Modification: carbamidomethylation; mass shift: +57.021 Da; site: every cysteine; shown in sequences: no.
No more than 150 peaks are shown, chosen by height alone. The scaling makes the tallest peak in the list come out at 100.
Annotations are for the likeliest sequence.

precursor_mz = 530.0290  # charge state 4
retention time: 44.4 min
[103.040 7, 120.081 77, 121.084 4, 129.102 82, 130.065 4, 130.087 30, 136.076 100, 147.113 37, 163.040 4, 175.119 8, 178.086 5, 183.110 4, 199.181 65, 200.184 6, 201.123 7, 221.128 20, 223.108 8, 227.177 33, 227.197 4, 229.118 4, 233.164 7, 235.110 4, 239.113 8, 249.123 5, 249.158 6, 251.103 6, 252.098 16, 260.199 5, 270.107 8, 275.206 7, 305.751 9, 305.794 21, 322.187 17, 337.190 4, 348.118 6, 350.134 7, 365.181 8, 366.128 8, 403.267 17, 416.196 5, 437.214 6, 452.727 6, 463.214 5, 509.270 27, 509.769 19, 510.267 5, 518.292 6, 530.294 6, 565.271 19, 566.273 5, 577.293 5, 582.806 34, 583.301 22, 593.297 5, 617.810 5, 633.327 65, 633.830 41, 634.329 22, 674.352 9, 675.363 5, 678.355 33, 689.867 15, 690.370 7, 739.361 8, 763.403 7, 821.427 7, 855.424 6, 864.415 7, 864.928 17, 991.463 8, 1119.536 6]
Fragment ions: 147.113 y1+, 275.206 y2+, 403.267 y4+, 518.292 y5+, 633.327 y6+, 452.727 y8++, 509.270 y9++, 582.806 y10++, 689.867 y12++, 763.403 y13++, 227.177 b2+, 739.361 b6+, 129.102 y1-H2O+, 130.087 y1-NH3+, 855.424 y15-H2O++, 199.181 a2+, 201.123 LD-CO internal, 221.128 TF-CO internal, 223.108 YS-CO internal, 229.118 LD internal, 249.123 TF internal, 251.103 YS internal, 348.118 YSD-H2O internal, 350.134 SDF internal, 366.128 YSD internal, 120.081 Imm-F, 136.076 Imm-Y, 121.084 Imm-F M+1, 200.184 a2+ M+1, 509.769 y9++ M+1, 510.267 y9++ M+2, 634.329 y6+ M+1, 690.370 y12++ M+1
Plausible peptides:
- LLYSDFLTFLDRDDGAKK (99%)
Modifications: none
Molecular formula: C97H149N23O30
Matched intensity: 67%
Bond coverage: 11 of 17
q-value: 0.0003
From protein: Sonic hedgehog protein (SHH, Q15465)
Location: 233-250
Measured neutral mass: 2116.087 Da

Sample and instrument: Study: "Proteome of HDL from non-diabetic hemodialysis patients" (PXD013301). This sample is of Homo sapiens origin. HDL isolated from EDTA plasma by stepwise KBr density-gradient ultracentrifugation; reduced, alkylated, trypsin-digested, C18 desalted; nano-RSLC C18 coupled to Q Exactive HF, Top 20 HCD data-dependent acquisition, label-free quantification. Sample conditions: material: HDL from plasma; clinical group: hemodialysis, non-diabetic. Proteins were proteolysed with trypsin.